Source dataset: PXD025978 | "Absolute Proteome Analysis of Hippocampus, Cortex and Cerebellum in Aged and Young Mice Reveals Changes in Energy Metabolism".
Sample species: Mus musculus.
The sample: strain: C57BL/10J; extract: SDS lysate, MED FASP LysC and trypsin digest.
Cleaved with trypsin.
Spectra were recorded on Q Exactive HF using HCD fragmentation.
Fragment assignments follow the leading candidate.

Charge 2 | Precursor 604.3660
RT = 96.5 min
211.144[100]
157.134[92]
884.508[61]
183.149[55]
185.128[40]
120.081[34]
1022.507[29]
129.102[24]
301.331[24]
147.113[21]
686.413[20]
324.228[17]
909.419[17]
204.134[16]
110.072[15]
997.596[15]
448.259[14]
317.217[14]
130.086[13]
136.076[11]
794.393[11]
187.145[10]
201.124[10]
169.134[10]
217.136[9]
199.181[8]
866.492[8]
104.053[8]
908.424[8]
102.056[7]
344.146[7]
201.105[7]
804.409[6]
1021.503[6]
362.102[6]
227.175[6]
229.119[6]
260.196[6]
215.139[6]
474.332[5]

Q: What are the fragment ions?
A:
| m/z | ion |
|---|---|
| 147.11 | y(1) +K |
| 260.20 | y(2) +L |
| 474.33 | y(4) +LT |
| 686.41 | y(6) +PD |
| 884.51 | y(8) +PT |
| 997.60 | y(9) +L |
| 211.14 | b(2) +PL |
| 324.23 | b(3) +L |
| 129.10 | y(1)-H2O |
| 130.09 | y(1)-NH3 |
| 866.49 | y(8)-H2O |
| 183.15 | a(2) |
| 187.15 | internal LT-CO |
| 199.18 | internal LL-CO |
| 201.12 | internal DL-CO |
| 215.14 | internal LT |
| 227.18 | internal LL |
| 229.12 | internal DL |

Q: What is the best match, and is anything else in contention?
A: PLLPTPDLTLK [almost certain, 99%]

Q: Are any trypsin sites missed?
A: Zero.

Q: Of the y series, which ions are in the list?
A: y1, y2, y4, y6, y8 and y9.

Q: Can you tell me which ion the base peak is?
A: m/z 211.144 is identified as b(2), representing the first 2 residues (PL), charge 1+.

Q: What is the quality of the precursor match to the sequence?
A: theoretical_mz=604.3685; error=-4.1 ppm.